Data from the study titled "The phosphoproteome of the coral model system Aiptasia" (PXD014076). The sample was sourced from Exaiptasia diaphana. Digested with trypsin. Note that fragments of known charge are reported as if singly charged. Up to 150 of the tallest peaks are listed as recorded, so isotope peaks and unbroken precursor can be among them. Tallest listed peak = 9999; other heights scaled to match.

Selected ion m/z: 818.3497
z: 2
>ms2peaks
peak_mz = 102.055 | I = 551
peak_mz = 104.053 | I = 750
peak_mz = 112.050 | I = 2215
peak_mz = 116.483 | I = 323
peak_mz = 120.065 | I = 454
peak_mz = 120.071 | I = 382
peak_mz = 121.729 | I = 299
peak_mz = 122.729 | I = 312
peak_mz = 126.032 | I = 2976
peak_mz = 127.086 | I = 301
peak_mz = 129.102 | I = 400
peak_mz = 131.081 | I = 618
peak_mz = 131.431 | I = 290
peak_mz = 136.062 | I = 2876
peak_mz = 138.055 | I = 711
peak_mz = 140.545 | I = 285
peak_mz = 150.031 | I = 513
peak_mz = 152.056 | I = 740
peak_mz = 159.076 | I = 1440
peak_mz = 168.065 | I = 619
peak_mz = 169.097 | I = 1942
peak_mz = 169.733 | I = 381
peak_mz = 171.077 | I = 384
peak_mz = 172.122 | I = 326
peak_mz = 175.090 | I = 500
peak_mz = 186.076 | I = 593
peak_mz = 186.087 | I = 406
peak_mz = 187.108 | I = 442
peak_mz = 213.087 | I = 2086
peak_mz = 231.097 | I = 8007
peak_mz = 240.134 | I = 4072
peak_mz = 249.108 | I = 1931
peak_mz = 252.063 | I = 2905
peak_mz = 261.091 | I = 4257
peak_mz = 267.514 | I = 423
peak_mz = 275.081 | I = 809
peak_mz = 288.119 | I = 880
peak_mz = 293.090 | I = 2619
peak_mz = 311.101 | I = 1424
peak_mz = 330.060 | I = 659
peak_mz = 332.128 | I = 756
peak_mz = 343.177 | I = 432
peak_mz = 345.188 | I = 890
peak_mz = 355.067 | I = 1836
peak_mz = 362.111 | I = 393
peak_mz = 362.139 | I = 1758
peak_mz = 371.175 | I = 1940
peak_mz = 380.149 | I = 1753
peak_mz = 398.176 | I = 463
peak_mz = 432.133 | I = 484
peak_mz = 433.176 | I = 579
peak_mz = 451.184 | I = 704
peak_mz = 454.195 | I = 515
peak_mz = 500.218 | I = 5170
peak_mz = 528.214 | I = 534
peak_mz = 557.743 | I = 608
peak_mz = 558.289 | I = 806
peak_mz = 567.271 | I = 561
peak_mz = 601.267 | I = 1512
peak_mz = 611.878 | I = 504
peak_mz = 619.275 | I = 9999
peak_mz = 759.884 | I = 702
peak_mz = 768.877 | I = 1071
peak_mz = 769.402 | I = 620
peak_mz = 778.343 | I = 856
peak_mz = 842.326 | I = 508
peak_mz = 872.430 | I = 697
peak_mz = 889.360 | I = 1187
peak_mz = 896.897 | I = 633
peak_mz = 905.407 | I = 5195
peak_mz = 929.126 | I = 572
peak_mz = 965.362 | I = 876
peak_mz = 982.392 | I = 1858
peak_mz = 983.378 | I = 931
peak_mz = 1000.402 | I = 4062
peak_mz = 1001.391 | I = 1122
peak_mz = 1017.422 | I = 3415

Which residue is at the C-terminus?
It is threonine (T).

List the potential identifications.
SAETTNNNGQPAAMET (confidence 99%)

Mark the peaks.
120.065: y1, 249.108: y2, 380.149: y3, 451.184: y4, 619.275: y6, 159.076: b2, 288.119: b3, 889.360: b9, 1017.422: b10, 102.055: y1-H2O, 231.097: y2-H2O, 362.139: y3-H2O, 433.176: y4-H2O, 601.267: y6-H2O, 1000.402: b10-NH3, 131.081: a2, 240.134: internal PAA, 332.128: internal AME, 371.175: internal PAAM, 500.218: internal PAAME, 104.053: imm(M)